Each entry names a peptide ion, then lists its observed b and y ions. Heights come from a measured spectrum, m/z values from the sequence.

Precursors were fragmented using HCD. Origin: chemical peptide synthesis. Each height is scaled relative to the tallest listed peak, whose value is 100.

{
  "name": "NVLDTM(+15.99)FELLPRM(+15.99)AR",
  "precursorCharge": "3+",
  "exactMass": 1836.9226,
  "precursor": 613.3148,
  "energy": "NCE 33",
  "peak_list": [[175.1190, 8, "y1"], [214.1186, 57, "b2"], [327.2027, 11, "b3"], [436.7604, 8, "y7++"], [501.2817, 4, "y8++"], [574.8159, 13, "y9++"], [646.3453, 4, "y5"], [648.3336, 8, "y10++"], [698.8574, 38, "y11++"], [756.3709, 57, "y12++"], [812.9129, 100, "y13++"]]
}

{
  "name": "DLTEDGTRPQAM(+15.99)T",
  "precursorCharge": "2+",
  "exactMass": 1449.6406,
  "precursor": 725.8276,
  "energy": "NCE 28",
  "peak_list": [[120.0655, 4, "y1"], [229.1183, 100, "b2"], [267.1009, 43, "y2"], [330.1660, 63, "b3"], [338.1380, 28, "y3"], [459.2086, 10, "b4"], [466.1966, 2, "y4"], [496.7269, 1, "y9++"], [557.2622, 5, "b10++"], [561.2482, 5, "y10++"], [563.2494, 96, "y5"], [574.2355, 11, "b5"], [592.7808, 15, "b11++"], [611.7720, 29, "y11++"], [631.2570, 3, "b6"], [666.2985, 13, "b12++"], [719.3505, 36, "y6"], [732.3046, 5, "b7"], [820.3982, 17, "y7"], [877.4196, 68, "y8"], [888.4058, 85, "b8"], [985.4585, 2, "b9"], [992.4466, 86, "y9"], [1113.5171, 24, "b10"], [1121.4891, 51, "y10"], [1184.5542, 21, "b11"], [1222.5369, 29, "y11"]]
}

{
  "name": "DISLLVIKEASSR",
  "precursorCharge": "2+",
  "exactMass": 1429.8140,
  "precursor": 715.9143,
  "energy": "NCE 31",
  "peak_list": [[175.1190, 14, "y1"], [229.1183, 25, "b2"], [262.1510, 2, "y2"], [316.1503, 38, "b3"], [349.1830, 6, "y3"], [395.7245, 2, "y7++"], [420.2201, 19, "y4"], [429.2344, 40, "b4"], [445.2587, 8, "y8++"], [501.8008, 25, "y9++"], [542.3184, 37, "b5"], [549.2627, 38, "y5"], [558.3428, 19, "y10++"], [601.8588, 75, "y11++"], [641.3868, 29, "b6"], [658.4008, 14, "y12++"], [677.3577, 68, "y6"], [754.4709, 5, "b7"], [790.4418, 100, "y7"], [889.5101, 99, "y8"], [1002.5942, 55, "y9"], [1011.6085, 4, "b9"], [1115.6783, 10, "y10"], [1202.7103, 23, "y11"]]
}

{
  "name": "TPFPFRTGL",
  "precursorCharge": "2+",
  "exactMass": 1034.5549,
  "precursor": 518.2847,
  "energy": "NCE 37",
  "peak_list": [[132.1019, 2, "y1"], [199.1077, 14, "b2"], [345.7003, 15, "y6++"], [346.1761, 2, "b3"], [419.2345, 2, "y7++"], [446.2722, 3, "y4"], [593.3406, 14, "y5"], [690.3933, 100, "y6"], [837.4617, 30, "y7"], [934.5145, 5, "y8"]]
}

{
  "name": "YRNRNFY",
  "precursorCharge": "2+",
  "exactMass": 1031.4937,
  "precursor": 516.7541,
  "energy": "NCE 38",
  "peak_list": [[182.0812, 13, "y1"], [295.6615, 13, "b4++"], [320.1717, 5, "b2"], [329.1496, 5, "y2"], [352.6830, 11, "b5++"], [426.2172, 4, "b6++"], [434.2146, 4, "b3"], [435.2225, 100, "y6++"], [590.3157, 2, "b4"], [599.2936, 4, "y4"], [713.3365, 22, "y5"]]
}

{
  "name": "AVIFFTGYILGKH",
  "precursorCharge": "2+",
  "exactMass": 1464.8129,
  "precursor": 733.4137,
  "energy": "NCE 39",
  "peak_list": [[156.0768, 100, "y1"], [171.1128, 62, "b2"], [284.1717, 6, "y2"], [284.1969, 35, "b3"], [341.1932, 28, "y3"], [431.2653, 4, "b4"], [444.7505, 2, "y8++"], [454.2773, 23, "y4"], [518.2847, 2, "y9++"], [567.3613, 7, "y5"], [730.4246, 2, "y6"], [787.4461, 8, "y7"], [888.4938, 11, "y8"], [1035.5621, 7, "y9"], [1182.6558, 5, "b11"]]
}

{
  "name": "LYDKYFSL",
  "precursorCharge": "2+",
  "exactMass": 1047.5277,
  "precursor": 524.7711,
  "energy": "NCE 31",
  "peak_list": [[132.1019, 47, "y1"], [219.1339, 52, "y2"], [277.1547, 23, "b2"], [366.2024, 8, "y3"], [392.1816, 7, "b3"], [468.2291, 5, "y7++"], [520.2766, 6, "b4"], [657.3607, 21, "y5"], [683.3399, 16, "b5"], [772.3876, 100, "y6"], [830.4083, 15, "b6"], [917.4404, 19, "b7"], [935.4509, 66, "y7"]]
}